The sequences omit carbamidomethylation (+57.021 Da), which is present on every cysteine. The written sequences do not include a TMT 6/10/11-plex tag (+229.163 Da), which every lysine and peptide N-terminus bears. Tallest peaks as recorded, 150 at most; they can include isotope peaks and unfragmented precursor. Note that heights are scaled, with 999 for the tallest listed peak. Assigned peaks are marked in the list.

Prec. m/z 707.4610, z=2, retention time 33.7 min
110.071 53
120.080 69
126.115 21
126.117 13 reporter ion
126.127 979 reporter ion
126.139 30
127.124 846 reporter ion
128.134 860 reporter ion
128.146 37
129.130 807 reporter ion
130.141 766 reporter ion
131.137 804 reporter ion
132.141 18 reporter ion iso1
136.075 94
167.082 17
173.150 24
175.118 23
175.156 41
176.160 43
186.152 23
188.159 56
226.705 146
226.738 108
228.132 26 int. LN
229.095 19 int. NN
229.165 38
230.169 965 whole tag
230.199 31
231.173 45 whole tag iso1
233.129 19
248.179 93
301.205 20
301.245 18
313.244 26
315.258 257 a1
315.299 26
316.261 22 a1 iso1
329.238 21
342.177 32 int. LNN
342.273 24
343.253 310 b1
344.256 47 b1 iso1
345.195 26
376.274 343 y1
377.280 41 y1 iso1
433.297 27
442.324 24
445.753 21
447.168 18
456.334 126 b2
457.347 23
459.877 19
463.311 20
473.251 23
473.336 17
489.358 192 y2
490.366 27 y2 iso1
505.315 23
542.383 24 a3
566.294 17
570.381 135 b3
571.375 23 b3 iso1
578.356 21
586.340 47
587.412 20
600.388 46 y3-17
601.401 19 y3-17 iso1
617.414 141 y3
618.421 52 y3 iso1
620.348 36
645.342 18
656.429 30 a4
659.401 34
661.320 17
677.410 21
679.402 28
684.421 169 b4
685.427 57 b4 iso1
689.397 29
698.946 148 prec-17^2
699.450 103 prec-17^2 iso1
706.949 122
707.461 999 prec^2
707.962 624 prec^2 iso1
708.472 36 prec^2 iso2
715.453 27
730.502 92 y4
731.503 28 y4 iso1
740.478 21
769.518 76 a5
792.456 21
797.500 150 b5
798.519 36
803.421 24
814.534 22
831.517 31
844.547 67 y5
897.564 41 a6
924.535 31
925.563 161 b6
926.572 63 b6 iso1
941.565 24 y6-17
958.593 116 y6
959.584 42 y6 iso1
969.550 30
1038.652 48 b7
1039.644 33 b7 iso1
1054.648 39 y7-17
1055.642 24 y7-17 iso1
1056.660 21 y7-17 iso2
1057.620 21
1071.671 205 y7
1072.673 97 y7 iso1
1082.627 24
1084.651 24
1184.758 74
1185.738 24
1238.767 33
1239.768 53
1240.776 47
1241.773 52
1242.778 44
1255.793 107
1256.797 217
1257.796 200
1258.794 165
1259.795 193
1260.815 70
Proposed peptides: {"ILNNLQLK": "99%"}
Modifications: only the fixed ones | Precursor mass error: -3.3 ppm | Cleavages seen: 7 of 7 | From protein: Large ribosomal subunit protein uL30z (RPL7A, Q9SAI5) | Taxon: Arabidopsis thaliana | Measured neutral mass: 1412.907 Da | Order not shown by the fragments: none

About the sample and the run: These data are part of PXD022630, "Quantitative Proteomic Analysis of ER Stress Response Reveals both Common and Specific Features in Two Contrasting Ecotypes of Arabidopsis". In terms of species, the sample is from Arabidopsis thaliana. The sample: material: whole seedlings. Proteolytic enzyme: trypsin. Run on Q Exactive, fragmented with HCD.